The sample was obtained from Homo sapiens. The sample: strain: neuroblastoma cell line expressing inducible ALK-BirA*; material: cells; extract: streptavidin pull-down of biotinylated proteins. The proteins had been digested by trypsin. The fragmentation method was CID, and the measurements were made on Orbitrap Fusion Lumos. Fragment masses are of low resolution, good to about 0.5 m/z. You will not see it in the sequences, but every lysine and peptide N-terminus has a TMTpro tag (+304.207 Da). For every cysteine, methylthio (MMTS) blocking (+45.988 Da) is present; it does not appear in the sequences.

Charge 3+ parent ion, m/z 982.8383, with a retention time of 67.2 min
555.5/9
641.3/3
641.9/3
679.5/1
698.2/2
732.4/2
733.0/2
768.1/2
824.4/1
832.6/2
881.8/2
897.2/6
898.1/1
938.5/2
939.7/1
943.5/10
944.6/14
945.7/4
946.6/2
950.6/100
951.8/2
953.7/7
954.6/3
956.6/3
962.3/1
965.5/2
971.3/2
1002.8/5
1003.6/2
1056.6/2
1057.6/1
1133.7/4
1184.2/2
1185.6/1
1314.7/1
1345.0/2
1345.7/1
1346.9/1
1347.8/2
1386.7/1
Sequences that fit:
* TKVGDGDLS[Phospho]AEEIPENEVSLR: strong
Precursor mass error: +1.7 ppm; Matched intensity: 68%; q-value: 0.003; Neutral mass: 2945.493 Da
Annotation:
555.5/9 <b5(2+)>
641.3/3 <b7(2+)>
641.9/3 <unassigned>
679.5/1 <unassigned>
698.2/2 <unassigned>
732.4/2 <b9-98(2+)>
733.0/2 <unassigned>
768.1/2 <unassigned>
824.4/1 <unassigned>
832.6/2 <b11-98(2+)>
881.8/2 <unassigned>
897.2/6 <b12-98(2+)>
898.1/1 <unassigned>
938.5/2 <unassigned>
939.7/1 <unassigned>
943.5/10 <y8>
944.6/14 <unassigned>
945.7/4 <unassigned>
946.6/2 <unassigned>
950.6/100 <p-98(3+)>
951.8/2 <unassigned>
953.7/7 <b13-98(2+)>
954.6/3 <unassigned>
956.6/3 <y18-98(2+)>
962.3/1 <unassigned>
965.5/2 <unassigned>
971.3/2 <unassigned>
1002.8/5 <unassigned>
1003.6/2 <unassigned>
1056.6/2 <y9>
1057.6/1 <y9 iso1>
1133.7/4 <unassigned>
1184.2/2 <unassigned>
1185.6/1 <y10>
1314.7/1 <y11>
1345.0/2 <unassigned>
1345.7/1 <unassigned>
1346.9/1 <unassigned>
1347.8/2 <unassigned>
1386.7/1 <unassigned>